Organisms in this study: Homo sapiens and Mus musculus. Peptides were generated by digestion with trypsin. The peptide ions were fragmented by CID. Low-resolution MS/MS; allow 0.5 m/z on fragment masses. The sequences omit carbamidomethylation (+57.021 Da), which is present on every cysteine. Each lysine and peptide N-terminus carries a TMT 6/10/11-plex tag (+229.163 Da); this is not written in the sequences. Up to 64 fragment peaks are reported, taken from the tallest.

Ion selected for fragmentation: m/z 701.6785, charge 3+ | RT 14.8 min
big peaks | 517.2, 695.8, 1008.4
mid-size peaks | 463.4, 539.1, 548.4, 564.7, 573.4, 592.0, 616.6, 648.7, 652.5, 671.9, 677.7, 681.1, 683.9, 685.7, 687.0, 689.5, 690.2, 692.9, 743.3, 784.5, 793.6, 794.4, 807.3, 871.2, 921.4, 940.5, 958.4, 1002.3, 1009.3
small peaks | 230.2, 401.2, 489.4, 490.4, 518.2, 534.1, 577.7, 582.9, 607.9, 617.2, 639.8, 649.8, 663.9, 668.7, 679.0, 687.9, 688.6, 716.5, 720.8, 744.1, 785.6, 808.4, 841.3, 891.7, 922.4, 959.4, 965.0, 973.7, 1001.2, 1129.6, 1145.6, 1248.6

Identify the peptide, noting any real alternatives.
SAEPEQSHSNTSTLTER (confidence 99%)

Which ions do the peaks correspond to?
y7 807.3 | y8 921.4 | y9 1008.4 | y10 1145.6 | y10^2 573.4 | y11^2 616.6 | y12^2 681.1 | y14^2 794.4 | b3 517.2 | b5 743.3 | b6 871.2 | b7 958.4 | b8^2 548.4 | b9^2 592.0 | b10^2 648.7 | b16^2 965.0 | y11-H2O^2 607.9 | y12-H2O^2 671.9 | b8-H2O^2 539.1 | b10-H2O^2 639.8 | b11-H2O^2 690.2 | b13-H2O^2 784.5 | y10-NH3^2 or y10-H2O^2 564.7 | precursor-H2O^3 695.8 | b5 iso1 744.1 | y7 iso1 808.4 | y8 iso1 922.4 | b7 iso1 959.4 | y9 iso1 1009.3

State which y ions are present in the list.
y7, y8, y9, y10, y11, y12 and y14.

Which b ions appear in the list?
b3, b5, b6, b7, b8, b9, b10 and b16.

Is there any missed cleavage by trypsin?
No site was missed.